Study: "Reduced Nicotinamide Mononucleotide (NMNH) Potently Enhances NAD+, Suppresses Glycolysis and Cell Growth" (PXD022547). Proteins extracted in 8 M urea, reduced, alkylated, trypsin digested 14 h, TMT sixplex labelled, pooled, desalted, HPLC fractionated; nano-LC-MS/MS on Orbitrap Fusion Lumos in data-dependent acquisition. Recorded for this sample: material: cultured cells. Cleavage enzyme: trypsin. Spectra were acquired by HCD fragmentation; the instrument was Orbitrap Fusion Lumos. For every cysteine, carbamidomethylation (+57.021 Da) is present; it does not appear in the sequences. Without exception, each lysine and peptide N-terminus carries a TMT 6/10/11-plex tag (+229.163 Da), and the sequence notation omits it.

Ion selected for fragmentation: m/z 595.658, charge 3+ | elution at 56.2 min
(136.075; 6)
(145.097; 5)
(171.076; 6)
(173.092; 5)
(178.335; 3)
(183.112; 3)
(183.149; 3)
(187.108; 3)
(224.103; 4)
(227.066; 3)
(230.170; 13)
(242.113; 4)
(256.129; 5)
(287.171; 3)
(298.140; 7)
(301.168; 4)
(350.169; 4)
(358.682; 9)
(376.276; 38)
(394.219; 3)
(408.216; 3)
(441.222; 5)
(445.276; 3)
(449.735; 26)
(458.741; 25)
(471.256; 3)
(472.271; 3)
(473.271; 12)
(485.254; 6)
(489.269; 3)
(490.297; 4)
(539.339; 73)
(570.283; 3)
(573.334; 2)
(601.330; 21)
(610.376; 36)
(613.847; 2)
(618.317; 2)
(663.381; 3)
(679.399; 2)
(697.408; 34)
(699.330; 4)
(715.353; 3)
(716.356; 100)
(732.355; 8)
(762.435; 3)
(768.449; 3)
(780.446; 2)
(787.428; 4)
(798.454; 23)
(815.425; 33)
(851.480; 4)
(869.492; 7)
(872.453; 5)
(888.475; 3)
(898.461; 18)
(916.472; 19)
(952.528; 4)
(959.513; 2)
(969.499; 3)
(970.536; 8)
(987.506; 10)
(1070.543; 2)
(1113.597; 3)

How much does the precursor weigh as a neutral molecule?
1783.952 Da = 3 × (m/z − 1.00728).

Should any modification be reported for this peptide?
No.

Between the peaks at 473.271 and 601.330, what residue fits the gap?
The match is glutamine (Q): gap 128.059, residue mass 128.059.

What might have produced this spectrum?
GWQDVTATSAYK (confidence 0.99)

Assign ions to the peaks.
136.075: Imm-Y
145.097: int TA-CO
173.092: int TA
230.170: intact tag
376.276: y1
445.276: a2
473.271: b2
539.339: y2
573.334: a3
601.330: b3
610.376: y3
679.399: y4-H2O
697.408: y4
699.330: b4-NH3
716.356: b4
780.446: y5-H2O
787.428: a5
798.454: y5
815.425: b5
851.480: y6-H2O
869.492: y6
888.475: a6
898.461: b6-H2O
916.472: b6
952.528: y7-H2O
959.513: a7
969.499: b7-H2O
970.536: y7
987.506: b7
1070.543: b8-H2O

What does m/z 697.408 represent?
mz=697.408; ion=y4; description=the last 4 residues (SAYK), charge 1+

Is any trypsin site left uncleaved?
It has none.

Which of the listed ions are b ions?
b2, b3, b4, b5, b6 and b7.

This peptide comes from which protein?
Tumor protein D52 (TPD52, P55327), residues 126 to 137.